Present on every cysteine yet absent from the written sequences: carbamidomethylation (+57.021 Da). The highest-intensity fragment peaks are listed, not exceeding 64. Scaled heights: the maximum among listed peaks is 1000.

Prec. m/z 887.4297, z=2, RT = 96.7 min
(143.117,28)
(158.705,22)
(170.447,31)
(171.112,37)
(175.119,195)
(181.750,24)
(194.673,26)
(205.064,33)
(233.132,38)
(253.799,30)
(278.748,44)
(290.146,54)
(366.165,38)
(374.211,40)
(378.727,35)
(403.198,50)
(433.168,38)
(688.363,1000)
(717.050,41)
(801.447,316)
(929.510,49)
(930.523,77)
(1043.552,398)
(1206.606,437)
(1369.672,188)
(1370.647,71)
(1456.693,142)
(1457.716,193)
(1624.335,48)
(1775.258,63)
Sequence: IGM[Oxidation]SYYNQLPSTIDR
Posterior probability: 99%
Molecular formula: C77H120N20O26S; Share of listed intensity explained: 76%; Backbone bonds with an ion: 10 of 14
Identified fragments:
y1 175.12
y2 290.15
y6 688.36
y7 801.45
y8 929.51
y9 1043.55
y10 1206.61
y11 1369.67
y12 1456.69
b2 171.11
a2 143.12
int. GM[Oxidation] 205.06

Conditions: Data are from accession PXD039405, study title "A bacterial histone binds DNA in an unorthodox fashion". Sample conditions: organism: Bdellovibrio bacteriovorus; material: cells; extract: whole cell extract; method: Q Exactive, HCD, 120 min gradient. The sample was digested using trypsin. Fragmentation by HCD.